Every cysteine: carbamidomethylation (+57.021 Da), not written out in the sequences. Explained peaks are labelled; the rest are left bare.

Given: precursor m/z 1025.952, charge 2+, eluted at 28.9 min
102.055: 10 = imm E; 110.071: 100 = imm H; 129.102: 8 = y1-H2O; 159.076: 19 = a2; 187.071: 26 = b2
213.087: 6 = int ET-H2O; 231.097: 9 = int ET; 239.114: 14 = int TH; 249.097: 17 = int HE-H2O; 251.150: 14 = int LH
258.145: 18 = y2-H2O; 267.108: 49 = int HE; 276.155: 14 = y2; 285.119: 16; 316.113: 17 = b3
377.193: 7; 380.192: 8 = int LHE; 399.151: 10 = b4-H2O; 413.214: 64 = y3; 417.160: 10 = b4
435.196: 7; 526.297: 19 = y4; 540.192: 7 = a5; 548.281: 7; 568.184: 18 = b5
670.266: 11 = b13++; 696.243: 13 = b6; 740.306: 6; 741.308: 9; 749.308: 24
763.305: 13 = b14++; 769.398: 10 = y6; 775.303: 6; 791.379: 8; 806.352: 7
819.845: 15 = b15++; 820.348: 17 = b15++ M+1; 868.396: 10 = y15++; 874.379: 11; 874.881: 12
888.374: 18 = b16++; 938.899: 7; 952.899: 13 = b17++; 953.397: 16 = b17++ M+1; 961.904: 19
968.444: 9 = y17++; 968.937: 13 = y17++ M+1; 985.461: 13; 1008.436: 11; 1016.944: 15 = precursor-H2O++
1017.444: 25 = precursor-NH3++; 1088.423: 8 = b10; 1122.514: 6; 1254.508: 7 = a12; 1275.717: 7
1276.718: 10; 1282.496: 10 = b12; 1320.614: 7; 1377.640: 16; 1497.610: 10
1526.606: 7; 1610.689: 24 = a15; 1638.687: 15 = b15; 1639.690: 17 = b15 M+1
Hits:
1) DAETEQGPTHGHGWLHEK and a sodium ion in place of a proton (+21.982 Da), position not fixed by the fragments: fairly high, 90%
Source protein: Kininogen-1 (Kng1, O08677)
Species: Mus musculus

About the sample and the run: The sample originates from Mus musculus. Experimental condition: strain: CD1; material: plasma; extract: heparin-bound fraction; health: normal pancreas. Peptides were generated by digestion with trypsin. Mass spectrometer used: Q Exactive.